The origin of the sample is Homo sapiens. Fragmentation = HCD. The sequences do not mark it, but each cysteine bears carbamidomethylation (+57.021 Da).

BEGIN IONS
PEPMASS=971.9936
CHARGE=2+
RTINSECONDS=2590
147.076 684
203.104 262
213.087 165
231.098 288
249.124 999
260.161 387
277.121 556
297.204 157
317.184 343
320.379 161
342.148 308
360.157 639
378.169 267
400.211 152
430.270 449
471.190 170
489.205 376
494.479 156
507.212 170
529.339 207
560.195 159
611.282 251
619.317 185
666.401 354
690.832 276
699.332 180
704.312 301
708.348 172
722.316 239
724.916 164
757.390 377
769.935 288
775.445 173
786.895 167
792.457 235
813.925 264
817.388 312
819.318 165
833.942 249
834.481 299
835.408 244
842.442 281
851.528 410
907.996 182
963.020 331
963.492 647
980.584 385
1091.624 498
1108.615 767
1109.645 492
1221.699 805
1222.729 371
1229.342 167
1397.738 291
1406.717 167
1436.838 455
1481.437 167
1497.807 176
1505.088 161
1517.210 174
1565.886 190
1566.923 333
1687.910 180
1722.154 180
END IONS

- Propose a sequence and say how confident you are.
  EFTESQLQEGKHVIGLQ
Confidence in the match: very high

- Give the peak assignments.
  147.076 (y1), 203.104 (int(TE-CO)), 213.087 (int(TE-H2O)), 231.098 (int(TE)), 249.124 (a2), 260.161 (y2), 277.121 (b2), 317.184 (y3), 360.157 (b3-H2O), 378.169 (b3), 430.270 (y4), 489.205 (b4-H2O), 507.212 (b4), 529.339 (y5), 666.401 (y6), 699.332 (b12-NH3++), 722.316 (b6), 813.925 (b14++), 817.388 (b7-H2O), 833.942 (y15++), 834.481 (y8-NH3), 842.442 (b15++), 851.528 (y8), 963.492 (p-NH3++), 1108.615 (y10), 1221.699 (y11)